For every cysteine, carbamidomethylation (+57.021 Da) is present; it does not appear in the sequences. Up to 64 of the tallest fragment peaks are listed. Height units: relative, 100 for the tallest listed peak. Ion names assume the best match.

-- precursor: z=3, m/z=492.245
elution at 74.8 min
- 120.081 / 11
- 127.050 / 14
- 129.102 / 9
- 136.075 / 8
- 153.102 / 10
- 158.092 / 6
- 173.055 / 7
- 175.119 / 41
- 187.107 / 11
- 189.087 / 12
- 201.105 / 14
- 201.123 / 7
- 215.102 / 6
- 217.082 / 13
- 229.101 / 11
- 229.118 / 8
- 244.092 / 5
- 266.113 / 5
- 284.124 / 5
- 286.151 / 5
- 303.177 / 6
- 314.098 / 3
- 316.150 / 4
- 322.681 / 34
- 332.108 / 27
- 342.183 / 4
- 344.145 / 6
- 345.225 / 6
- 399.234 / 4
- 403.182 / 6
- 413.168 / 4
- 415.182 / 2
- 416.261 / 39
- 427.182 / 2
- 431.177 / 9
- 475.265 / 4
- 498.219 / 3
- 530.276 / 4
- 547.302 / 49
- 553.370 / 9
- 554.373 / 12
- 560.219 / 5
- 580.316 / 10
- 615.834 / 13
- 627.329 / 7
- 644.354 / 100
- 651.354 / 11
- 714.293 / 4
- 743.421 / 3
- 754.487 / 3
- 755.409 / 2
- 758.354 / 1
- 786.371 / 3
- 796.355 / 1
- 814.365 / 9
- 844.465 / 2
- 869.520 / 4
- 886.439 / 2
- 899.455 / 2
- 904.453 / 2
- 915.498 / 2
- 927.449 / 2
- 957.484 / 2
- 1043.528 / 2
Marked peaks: 175.12 y1 +R; 303.18 y2 +Q; 416.26 y3 +L; 547.30 y4 +M; 644.35 y5 +P; 322.68 y5^2; 743.42 y6 +V; 844.47 y7 +T; 915.50 y8 +A; 217.08 b2 +SE; 332.11 b3 +D; 431.18 b4 +V; 560.22 b5 +E; 158.09 y1-NH3; 286.15 y2-NH3; 399.23 y3-NH3; 530.28 y4-NH3; 627.33 y5-NH3; 314.10 b3-H2O; 413.17 b4-H2O; 714.29 b7-H2O; 189.09 a2; 403.18 a4; 187.11 internal DV-CO; 201.11 internal PM-CO; 201.12 internal TV; 215.10 internal DV; 229.10 internal PM; 229.12 internal VE; 342.18 internal PML; 344.15 internal EDV; 415.18 internal DVEA
Top hit: SEDVEATVPMLQR [0.99]
PTMs: none; Theoretical neutral mass: 1473.7133 Da; Share of listed intensity explained: 71%; Measured neutral mass: 1473.713 Da; Termini: one end was not made by the enzyme; Residues the ladder does not order: S1-E2

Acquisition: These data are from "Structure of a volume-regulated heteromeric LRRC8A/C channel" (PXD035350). The study covers Homo sapiens and Mus musculus. Affinity-purified complexes digested with iST kit, heavy peptides spiked in; nanoUPLC C18 column, 60 min gradient, Orbitrap Exploris 480 in PRM mode and DDA. Digest: trypsin. Source instrument: Orbitrap Exploris 480.